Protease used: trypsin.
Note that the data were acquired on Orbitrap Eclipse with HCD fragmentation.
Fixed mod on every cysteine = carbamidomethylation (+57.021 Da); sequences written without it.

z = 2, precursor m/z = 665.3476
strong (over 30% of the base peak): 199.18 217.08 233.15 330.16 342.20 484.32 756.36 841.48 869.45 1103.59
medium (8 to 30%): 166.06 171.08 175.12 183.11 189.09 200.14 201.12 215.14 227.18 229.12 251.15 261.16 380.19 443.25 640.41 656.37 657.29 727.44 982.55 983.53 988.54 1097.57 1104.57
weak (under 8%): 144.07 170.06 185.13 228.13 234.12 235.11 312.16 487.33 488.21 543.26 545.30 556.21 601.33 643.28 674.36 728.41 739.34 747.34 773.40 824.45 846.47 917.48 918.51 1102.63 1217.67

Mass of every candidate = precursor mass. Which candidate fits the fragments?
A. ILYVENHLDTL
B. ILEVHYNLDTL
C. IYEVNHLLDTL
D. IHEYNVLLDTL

D - IHEYNVLLDTL.

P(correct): 0.90
Peak labels: 215.14 y(2)-H2O, 233.15 y(2), 251.15 b(2), 330.16 y(3)-H2O, 342.20 int(LLD), 380.19 b(3), 443.25 y(4)-H2O, 543.26 b(4), 657.29 b(5), 739.34 b(6)-NH3, 756.36 b(6), 869.45 b(7), 982.55 b(8), 1097.57 b(9)